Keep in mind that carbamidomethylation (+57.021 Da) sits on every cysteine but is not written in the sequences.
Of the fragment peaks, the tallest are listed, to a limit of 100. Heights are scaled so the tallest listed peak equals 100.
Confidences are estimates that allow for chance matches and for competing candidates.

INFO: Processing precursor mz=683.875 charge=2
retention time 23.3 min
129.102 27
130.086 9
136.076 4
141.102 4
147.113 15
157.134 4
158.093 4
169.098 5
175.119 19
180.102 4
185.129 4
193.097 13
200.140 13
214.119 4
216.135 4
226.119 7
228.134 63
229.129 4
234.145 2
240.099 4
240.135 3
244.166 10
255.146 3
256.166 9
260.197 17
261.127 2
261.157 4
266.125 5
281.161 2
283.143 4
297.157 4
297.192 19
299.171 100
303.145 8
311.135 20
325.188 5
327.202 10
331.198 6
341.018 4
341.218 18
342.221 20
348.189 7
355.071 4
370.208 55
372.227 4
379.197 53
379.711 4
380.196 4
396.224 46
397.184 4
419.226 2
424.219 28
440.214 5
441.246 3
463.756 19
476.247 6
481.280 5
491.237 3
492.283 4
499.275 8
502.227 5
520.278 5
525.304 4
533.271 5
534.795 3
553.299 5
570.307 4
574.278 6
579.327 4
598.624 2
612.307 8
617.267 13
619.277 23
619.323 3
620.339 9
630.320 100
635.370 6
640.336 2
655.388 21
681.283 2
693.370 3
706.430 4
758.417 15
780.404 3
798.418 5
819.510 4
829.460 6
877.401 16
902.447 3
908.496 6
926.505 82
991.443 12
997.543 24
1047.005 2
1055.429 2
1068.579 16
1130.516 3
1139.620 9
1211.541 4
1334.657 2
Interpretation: (+43.01)-ALAAAPAKPGGAGGSK
Match confidence: near certain, 99%
PTMs: carbamylation on the N-terminus | Molecular formula: C58H99N19O19 | Calculated mass: 1365.7365 Da | Matched intensity: 57% | Bonds covered: 13 of 15 | Protein match: Cullin-4A (CUL4A, Q13619) | Organism: Homo sapiens | Observed mass: 1365.735 Da
Ions assigned: [(630.32, "y(8)"), (299.17, "b(3)"), (926.51, "y(11)"), (228.13, "b(2)"), (370.21, "b(4)"), (129.10, "y(1)-H2O"), (997.54, "y(12)"), (297.19, "internal-PAK"), (463.76, "y(11)^2"), (1068.58, "y(13)"), (758.42, "y(9)"), (147.11, "y(1)"), (200.14, "a(2)"), (327.20, "internal-LAAA"), (256.17, "internal-LAA"), (1139.62, "y(14)"), (130.09, "y(1)-NH3"), (612.31, "y(8)-H2O"), (499.28, "y(12)^2"), (348.19, "y(4)"), (908.50, "y(11)-H2O"), (829.46, "y(10)"), (476.25, "y(6)"), (169.10, "internal-AP"), (533.27, "y(7)"), (570.31, "y(14)^2"), (185.13, "internal-LA"), (379.71, "y(9)^2"), (283.14, "internal-PGGA"), (157.13, "internal-LA-CO"), (214.12, "internal-AAA"), (397.18, "internal-PGGAGG"), (141.10, "internal-AP-CO"), (216.14, "y(2)-H2O"), (441.25, "b(5)"), (240.14, "internal-AAP"), (534.80, "y(13)^2"), (281.16, "b(3)-H2O"), (234.15, "y(2)"), (419.23, "y(5)")]

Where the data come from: The sample material stems from Homo sapiens. Sample details: clinical group: histologically normal; time: adult; material: CD4+ T cells; extract: basic reversed-phase peptide fractionation; method: basic reversed-phase fractionation, LTQ Orbitrap Elite; fraction: 17. Fragmentation was carried out by HCD.